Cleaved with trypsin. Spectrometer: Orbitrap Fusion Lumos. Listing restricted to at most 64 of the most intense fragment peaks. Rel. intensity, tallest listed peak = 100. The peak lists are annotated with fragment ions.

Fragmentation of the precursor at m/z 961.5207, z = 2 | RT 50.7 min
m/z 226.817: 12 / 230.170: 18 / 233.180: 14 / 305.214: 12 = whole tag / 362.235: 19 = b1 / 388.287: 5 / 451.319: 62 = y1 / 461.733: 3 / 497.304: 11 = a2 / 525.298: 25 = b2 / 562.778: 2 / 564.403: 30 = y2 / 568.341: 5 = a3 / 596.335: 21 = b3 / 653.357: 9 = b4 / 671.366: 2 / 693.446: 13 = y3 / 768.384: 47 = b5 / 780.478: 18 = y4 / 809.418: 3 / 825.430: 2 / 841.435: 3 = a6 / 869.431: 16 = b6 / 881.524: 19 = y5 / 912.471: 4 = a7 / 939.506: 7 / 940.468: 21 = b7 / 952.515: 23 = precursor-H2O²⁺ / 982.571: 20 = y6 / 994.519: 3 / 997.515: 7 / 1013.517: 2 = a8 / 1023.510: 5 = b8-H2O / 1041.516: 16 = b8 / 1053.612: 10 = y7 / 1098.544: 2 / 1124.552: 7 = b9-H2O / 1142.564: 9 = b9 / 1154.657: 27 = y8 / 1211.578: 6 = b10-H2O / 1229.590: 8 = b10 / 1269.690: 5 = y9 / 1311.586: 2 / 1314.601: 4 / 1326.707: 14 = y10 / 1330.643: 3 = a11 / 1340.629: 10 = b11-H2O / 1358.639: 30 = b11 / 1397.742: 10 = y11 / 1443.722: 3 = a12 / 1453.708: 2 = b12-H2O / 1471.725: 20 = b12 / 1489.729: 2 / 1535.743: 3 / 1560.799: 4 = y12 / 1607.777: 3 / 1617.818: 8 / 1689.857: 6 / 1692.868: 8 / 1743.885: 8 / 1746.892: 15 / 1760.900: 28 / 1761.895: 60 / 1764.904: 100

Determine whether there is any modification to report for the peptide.
Yes - a TMTpro tag on the N-terminus and a TMTpro tag on K13.

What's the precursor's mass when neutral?
Using (m/z − 1.00728) × 2, the mass is 1921.027 Da.

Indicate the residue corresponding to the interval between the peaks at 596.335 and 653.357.
The two peaks differ by 57.022; this matches glycine (G), residue mass 57.021.

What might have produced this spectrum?
- [TMTpro]-GYAGDTATTSEIK[TMTpro], confident, 99%

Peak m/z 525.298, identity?
The annotation at m/z 525.298 is b2, which stands for the first 2 residues (GY), charge 1+.

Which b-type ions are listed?
b1, b2, b3, b4, b5, b6, b7, b8, b9, b10, b11 and b12.

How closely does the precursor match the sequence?
-1.1 ppm, based on a calculated m/z of 961.5218.